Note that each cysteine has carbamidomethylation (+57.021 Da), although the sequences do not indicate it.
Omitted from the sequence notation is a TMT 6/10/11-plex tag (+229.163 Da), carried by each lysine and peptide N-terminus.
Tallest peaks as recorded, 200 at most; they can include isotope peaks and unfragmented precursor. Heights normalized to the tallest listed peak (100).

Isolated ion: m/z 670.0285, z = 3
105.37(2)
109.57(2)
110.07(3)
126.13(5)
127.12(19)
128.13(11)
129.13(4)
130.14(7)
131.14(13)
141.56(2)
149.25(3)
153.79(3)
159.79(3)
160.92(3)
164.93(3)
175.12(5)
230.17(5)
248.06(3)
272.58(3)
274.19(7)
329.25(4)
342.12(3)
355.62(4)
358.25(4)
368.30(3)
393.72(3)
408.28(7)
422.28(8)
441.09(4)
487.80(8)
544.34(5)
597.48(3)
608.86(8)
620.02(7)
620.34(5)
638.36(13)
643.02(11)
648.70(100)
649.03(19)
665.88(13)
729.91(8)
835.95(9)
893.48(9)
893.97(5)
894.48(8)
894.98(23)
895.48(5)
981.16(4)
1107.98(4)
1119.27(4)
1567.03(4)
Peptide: KQQMLENQM(ox)EVR
Certainty: 0.99
PTMs: oxidation on M9; Elemental formula: C78[13C]8H148N22[15N]2O26S2; Calculated monoisotopic mass: 2007.0647 Da; Mass error: -0.5 ppm; Share of listed intensity explained: 59%; Bonds covered: 9 of 11; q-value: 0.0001; Observed mass: 2007.064 Da; Order taken from the database: K1-Q2, M9-E10
Fragment matches: 126.13 reporter | 127.12 reporter | 128.13 reporter | 129.13 reporter | 130.14 reporter | 131.14 reporter | 175.12 y1 | 230.17 whole tag | 274.19 y2 | 358.25 b2++ | 422.28 b3++ | 487.80 b4++ | 544.34 b5++ | 608.86 b6++ | 648.70 prec-CH4SO+++ | 649.03 prec-CH4SO+++ M+1 | 665.88 b7++ | 729.91 b8++

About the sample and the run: Sample species: Felis catus. Sample details: material: kidney medulla. Proteins were subjected to digestion with trypsin. Instrument of acquisition: Orbitrap Fusion Lumos.